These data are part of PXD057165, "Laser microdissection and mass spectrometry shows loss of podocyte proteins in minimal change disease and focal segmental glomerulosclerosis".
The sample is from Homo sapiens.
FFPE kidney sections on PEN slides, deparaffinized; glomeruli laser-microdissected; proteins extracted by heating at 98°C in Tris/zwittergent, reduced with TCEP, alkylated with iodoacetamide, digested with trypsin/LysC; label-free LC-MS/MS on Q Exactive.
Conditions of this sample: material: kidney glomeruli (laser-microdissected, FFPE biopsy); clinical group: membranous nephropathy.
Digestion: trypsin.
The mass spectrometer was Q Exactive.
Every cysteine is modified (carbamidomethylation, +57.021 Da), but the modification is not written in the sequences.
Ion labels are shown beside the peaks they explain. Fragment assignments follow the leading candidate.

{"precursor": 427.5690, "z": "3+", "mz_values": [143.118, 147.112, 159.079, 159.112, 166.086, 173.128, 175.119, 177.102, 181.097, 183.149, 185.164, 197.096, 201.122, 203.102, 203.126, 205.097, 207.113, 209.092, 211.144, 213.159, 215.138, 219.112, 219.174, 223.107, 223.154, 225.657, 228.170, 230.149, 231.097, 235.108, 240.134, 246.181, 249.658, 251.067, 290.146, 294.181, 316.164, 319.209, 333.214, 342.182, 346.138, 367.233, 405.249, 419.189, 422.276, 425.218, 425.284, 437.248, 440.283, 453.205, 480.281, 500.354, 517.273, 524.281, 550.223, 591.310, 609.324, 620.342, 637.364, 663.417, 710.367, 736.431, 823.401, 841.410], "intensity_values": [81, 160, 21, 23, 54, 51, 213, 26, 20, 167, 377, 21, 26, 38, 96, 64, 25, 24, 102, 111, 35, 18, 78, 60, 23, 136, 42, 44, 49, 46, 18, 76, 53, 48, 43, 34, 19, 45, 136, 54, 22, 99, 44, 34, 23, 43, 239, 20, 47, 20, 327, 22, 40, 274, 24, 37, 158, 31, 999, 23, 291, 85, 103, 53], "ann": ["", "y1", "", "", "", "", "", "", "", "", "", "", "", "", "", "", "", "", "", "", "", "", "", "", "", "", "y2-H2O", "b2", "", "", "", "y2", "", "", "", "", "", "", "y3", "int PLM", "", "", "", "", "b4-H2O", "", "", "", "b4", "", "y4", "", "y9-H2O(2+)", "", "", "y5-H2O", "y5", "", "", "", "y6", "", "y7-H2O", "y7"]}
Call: TKPLMTEFSVK (high, 99%)
PTMs: none; Error: +0.4 ppm; Explained intensity: 27%; Bond coverage: 8 of 10; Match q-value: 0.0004; Protein: Inter-alpha-trypsin inhibitor heavy chain H5 (ITIH5, Q86UX2); Observed mass: 1279.685 Da; Residues the ladder does not order: T1-K2, P3-L4